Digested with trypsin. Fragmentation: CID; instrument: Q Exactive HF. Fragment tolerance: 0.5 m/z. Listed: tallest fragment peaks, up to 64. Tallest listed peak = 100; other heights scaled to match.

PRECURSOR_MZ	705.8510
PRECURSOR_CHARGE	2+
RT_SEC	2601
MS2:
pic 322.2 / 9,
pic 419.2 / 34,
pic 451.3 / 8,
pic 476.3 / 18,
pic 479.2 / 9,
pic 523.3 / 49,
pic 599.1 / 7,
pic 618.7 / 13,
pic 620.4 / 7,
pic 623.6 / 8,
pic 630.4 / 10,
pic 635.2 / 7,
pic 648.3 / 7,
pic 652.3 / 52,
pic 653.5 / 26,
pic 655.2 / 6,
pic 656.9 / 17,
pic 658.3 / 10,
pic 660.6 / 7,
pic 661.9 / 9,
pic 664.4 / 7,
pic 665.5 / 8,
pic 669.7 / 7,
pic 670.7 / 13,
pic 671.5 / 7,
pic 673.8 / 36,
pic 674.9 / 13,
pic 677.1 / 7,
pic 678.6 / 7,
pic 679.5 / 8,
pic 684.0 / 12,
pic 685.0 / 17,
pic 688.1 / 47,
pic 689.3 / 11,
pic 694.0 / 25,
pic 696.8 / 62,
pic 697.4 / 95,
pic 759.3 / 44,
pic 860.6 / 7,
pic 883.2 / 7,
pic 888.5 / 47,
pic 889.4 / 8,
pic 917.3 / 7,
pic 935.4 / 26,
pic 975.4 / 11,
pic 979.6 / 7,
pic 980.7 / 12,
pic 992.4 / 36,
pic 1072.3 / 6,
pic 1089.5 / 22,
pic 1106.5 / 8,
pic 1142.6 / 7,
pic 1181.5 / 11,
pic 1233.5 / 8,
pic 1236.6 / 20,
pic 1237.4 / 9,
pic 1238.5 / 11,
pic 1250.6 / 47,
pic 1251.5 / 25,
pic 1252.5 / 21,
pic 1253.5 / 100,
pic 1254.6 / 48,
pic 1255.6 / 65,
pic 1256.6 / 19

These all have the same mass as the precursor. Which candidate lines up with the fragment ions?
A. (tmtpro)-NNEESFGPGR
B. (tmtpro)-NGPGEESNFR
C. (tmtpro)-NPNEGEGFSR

Best fit: B
For the b and y ions, the match counts are 5 for A, 13 for B and 6 for C.

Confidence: 0.99
Interpreted peaks:
- 322.2: y2 +FR
- 523.3: y4 +SN
- 652.3: y5 +E
- 935.4: y8 +PGE
- 992.4: y9 +G
- 419.2: b1 +(tmtpro)-N
- 476.3: b2 +G
- 630.4: b4 +PG
- 759.3: b5 +E
- 888.5: b6 +E
- 975.4: b7 +S
- 1089.5: b8 +N
- 1236.6: b9 +F
- 635.2: y5-NH3
- 917.3: y8-H2O
- 1072.3: b8-NH3
- 696.8: parent-H2O++
- 889.4: b6 isotope
- 1237.4: b9 isotope